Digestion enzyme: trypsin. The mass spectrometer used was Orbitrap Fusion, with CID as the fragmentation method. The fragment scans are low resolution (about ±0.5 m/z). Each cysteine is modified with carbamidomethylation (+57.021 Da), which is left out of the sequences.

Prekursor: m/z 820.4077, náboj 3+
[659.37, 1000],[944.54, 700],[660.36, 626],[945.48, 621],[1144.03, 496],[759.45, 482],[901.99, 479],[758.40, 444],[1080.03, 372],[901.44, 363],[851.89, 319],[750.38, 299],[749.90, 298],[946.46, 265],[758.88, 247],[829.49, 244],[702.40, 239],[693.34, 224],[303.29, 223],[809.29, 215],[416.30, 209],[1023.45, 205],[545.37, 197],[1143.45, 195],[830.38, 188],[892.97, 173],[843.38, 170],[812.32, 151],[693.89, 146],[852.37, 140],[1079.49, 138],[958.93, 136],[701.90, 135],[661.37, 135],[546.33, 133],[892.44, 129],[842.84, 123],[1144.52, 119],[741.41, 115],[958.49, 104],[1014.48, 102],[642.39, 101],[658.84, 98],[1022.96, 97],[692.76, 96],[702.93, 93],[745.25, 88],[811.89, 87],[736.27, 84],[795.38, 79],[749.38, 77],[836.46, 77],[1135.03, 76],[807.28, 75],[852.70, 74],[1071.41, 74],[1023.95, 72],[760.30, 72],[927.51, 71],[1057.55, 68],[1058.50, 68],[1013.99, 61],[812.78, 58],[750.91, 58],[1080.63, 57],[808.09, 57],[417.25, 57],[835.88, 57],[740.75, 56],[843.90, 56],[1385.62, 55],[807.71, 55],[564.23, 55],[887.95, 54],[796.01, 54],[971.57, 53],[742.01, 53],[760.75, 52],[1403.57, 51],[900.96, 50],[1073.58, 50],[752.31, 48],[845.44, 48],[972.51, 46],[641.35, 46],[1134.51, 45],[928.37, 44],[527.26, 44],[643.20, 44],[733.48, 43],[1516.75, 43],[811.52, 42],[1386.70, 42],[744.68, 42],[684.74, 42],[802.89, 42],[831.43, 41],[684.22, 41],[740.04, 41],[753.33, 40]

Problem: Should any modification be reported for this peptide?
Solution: Negative.

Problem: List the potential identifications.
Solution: EALLHPYFTQDSIDAVNELQR
Confidence: 99%
Next best: none found

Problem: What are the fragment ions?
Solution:
ion	m/z
y(2)	303.29
y(3)	416.30
y(3) isotope	417.25
y(4)	545.37
y(5)-18	641.35
y(5)-17	642.39
y(5)-17 isotope	643.20
y(5)	659.37
b(12)^2	701.90
y(6)-17	741.41
y(13)^2	745.25
y(6) or b(13)^2	758.40
y(7)-18	811.52
y(7)	829.49
b(15)^2	851.89
b(16)-17^2 or b(16)-18^2	892.44
b(16)^2	901.44
y(8)-17	927.51
y(8)-17 isotope	928.37
y(8)	944.54
b(8)	971.57
b(18)^2	1022.96
y(9)	1057.55
y(18)^2	1073.58
b(19)^2	1079.49
b(20)^2	1143.45

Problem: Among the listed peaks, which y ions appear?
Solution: y2, y3, y4, y5, y7, y8, y9, y13 and y18.